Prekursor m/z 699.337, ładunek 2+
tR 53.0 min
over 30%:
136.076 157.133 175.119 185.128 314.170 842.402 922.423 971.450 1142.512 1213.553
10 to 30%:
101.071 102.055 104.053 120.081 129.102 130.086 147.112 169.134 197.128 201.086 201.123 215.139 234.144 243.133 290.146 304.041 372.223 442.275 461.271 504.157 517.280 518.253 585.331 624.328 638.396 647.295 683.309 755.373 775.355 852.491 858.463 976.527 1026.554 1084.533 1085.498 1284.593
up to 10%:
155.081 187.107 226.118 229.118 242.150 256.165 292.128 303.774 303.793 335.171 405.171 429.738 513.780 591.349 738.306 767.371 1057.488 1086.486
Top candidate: IAAGYFQELDDR [0.99]
Calculated monoisotopic mass: 1396.6623 Da
Matched intensity: 51%
Bond coverage: 11 of 11
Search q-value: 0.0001
Neutral mass: 1396.659 Da
Residues whose order the peaks leave open: none
Labelled peaks: 101.071 Q immonium | 102.055 E immonium | 120.081 F immonium | 136.076 Y immonium | 157.133 a2 | 175.119 y1 | 185.128 b2 | 201.123 internal LD-CO | 215.139 internal EL-CO | 229.118 internal LD | 243.133 internal EL | 256.165 b3 | 290.146 y2 | 292.128 internal AGY | 405.171 y3 | 518.253 y4 | 647.295 y5 | 775.355 y6 | 922.423 y7 | 1085.498 y8 | 1142.512 y9 | 1213.553 y10 | 1284.593 y11

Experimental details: The sample under study is from Actinia fragacea. The sample: material: nematocysts; extract: SDT buffer protein extract, trypsin digest. The digest was prepared with trypsin. Mass spectrometer used: Q Exactive HF.